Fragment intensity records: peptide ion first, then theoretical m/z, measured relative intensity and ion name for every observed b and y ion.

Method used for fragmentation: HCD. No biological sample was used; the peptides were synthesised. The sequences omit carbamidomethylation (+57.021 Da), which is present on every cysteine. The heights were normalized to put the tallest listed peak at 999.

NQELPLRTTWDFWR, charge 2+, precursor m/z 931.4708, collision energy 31
(508.267 999) "y3" | (1354.675 750) "b11" | (745.899 397) "y11^2" | (175.119 283) "y1" | (243.109 256) "b2"
(372.151 241) "b3" | (1687.823 139) "b13" | (1011.468 89) "y7" | (1501.743 73) "b12" | (485.235 72) "b4"
(689.357 61) "y10^2"

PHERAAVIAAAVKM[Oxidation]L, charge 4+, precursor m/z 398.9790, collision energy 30
(381.206 999) "b7^2" | (473.267 680) "b9^2" | (761.405 667) "b7" | (437.748 652) "b8^2" | (331.672 408) "b6^2"
(407.232 403) "y3" | (279.137 258) "y2" | (506.301 235) "y4" | (508.785 205) "b10^2" | (662.337 204) "b6"
(577.338 186) "y5" | (874.489 148) "b8" | (132.102 115) "y1" | (235.119 88) "b2" | (945.526 79) "b9"
(648.375 62) "y6" | (544.304 60) "b11^2" | (253.654 29) "y4^2" | (1087.601 27) "b11" | (499.285 25) "y14^3"
(289.173 25) "y5^2" | (1016.564 24) "b10" | (719.412 23) "y7" | (296.154 21) "b5^2" | (324.691 19) "y6^2"
(363.205 17) "b11^3"

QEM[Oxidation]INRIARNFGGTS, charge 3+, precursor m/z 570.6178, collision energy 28
(106.050 999) "y1" | (726.872 556) "y13^2" | (653.355 352) "y12^2" | (207.098 344) "y2" | (791.394 336) "y14^2"
(596.813 331) "y11^2" | (802.902 279) "b14^2" | (752.378 225) "b13^2" | (258.108 103) "b2" | (539.791 82) "y10^2"
(809.390 73) "y8" | (723.867 69) "b12^2" | (405.144 35) "b3" | (922.474 34) "y9" | (738.353 28) "y7"
(264.119 19) "y3"

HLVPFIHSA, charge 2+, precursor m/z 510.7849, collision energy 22
(422.745 999) "b7^2" | (251.150 791) "b2" | (770.420 778) "y7" | (671.351 672) "y6" | (466.261 614) "b8^2"
(350.219 538) "b3" | (707.424 465) "b6" | (314.146 261) "y3" | (883.504 192) "y8" | (594.340 88) "b5"
(177.087 59) "y2" | (844.483 43) "b7"

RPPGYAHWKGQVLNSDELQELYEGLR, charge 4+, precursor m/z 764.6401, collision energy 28
(637.330 999) "y5" | (879.457 784) "y7" | (750.414 660) "y6" | (1007.516 544) "y8" | (968.477 485) "b17^2"
(645.987 400) "b17^3" | (759.722 344) "y19^3" | (769.382 334) "b20^3" | (474.267 329) "y4" | (904.445 324) "b23^3"
(345.224 312) "y3" | (602.973 282) "b16^3" | (1025.019 235) "b18^2" | (903.955 192) "b16^2" | (689.362 190) "b12^2"
(175.119 176) "y1" | (683.682 131) "b18^3" | (889.452 112) "y15^2" | (726.368 109) "b19^3" | (802.926 98) "b14^2"
(504.261 76) "y8^2" | (288.203 70) "y2"

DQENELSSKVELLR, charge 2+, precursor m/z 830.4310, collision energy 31
(931.557 999) "y8" | (244.093 630) "b2" | (1044.641 579) "y9" | (708.888 397) "y12^2" | (844.525 394) "y7"
(616.221 357) "b5" | (772.918 340) "y13^2" | (629.398 333) "y5" | (644.367 330) "y11^2" | (373.135 298) "b3"
(530.330 277) "y4" | (1173.684 255) "y10" | (1287.727 237) "y11" | (175.119 235) "y1" | (401.287 202) "y3"
(1416.769 168) "y12" | (757.493 155) "y6" | (288.203 114) "y2" | (487.178 102) "b4" | (729.305 73) "b6"
(522.824 69) "y9^2" | (1130.532 62) "b10" | (587.346 56) "y10^2" | (1259.575 45) "b11" | (816.337 23) "b7"
(1485.743 20) "b13" | (1372.659 18) "b12" | (903.369 18) "b8" | (466.282 10) "y8^2" | (1031.464 9) "b9"

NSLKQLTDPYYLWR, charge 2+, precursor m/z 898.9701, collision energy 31
(897.462 999) "y6" | (1354.679 420) "y10" | (1113.536 386) "y8" | (1226.620 355) "y9" | (315.166 209) "b3"
(900.479 183) "b8" | (1012.489 166) "y7" | (202.082 161) "b2" | (741.891 157) "y11^2" | (1482.774 131) "y11"
(175.119 126) "y1" | (571.320 113) "b5" | (684.404 102) "b6" | (361.198 100) "y2" | (474.282 92) "y3"

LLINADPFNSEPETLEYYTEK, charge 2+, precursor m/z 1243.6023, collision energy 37
(227.175 999) "b2" | (377.203 313) "y3" | (703.330 312) "y5" | (1272.599 256) "y10" | (540.266 240) "y4"
(832.372 148) "y6" | (147.113 128) "y1" | (276.155 96) "y2" | (340.259 82) "b3" | (945.456 67) "y7"
(525.340 66) "b5" | (1046.504 54) "y8" | (640.366 53) "b6" | (454.302 47) "b4" | (1488.674 35) "y12"
(981.436 22) "y16^2"

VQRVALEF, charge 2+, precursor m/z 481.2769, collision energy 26
(796.468 999) "b7" | (166.086 887) "y1" | (667.425 802) "b6" | (554.341 303) "b5" | (398.737 293) "b7^2"
(734.420 126) "y6" | (295.129 118) "y2" | (334.216 100) "b6^2" | (483.304 75) "b4" | (384.235 71) "b3"
(862.478 66) "y7" | (228.134 63) "b2" | (277.674 48) "b5^2" | (408.213 37) "y3" | (479.250 10) "y4"
(578.318 10) "y5" | (431.743 6) "y7^2" | (242.156 1) "b4^2"

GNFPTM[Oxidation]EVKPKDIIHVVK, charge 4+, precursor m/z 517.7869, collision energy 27
(584.003 999) "y15^3" | (633.025 372) "y16^3" | (172.072 194) "b2" | (551.652 153) "y14^3" | (517.969 66) "y13^3"
(147.113 65) "y1" | (826.974 63) "y14^2" | (524.829 50) "y9^2" | (319.140 42) "b3" | (776.450 41) "y13^2"
(173.128 26) "y3^2" | (246.181 25) "y2" | (482.309 22) "y4" | (702.932 21) "y12^2" | (454.224 19) "b12^3"
(638.411 14) "y11^2" | (1048.651 13) "y9" | (588.877 12) "y10^2" | (392.920 11) "y10^3" | (425.943 11) "y11^3"
(708.477 10) "y6" | (275.173 9) "y7^3" | (354.742 8) "y6^2"

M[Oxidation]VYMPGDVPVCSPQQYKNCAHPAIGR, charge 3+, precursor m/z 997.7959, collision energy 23
(1226.086 999) "y22^2" | (410.174 480) "b3" | (1042.002 297) "y18^2" | (247.111 207) "b2" | (1291.607 149) "y23^2"
(541.215 127) "b4" | (1373.138 127) "y24^2" | (1091.536 117) "y19^2" | (513.314 86) "y5" | (909.384 45) "b8"
(1177.560 42) "y21^2" | (820.410 35) "y14^2" | (175.119 20) "y1" | (1149.049 19) "y20^2" | (943.941 16) "y16^2"

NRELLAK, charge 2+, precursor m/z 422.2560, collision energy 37
(513.278 999) "b4" | (626.362 715) "b5" | (147.113 619) "y1" | (400.194 522) "b3" | (218.150 285) "y2"
(697.399 210) "b6" | (271.151 141) "b2" | (331.234 35) "y3"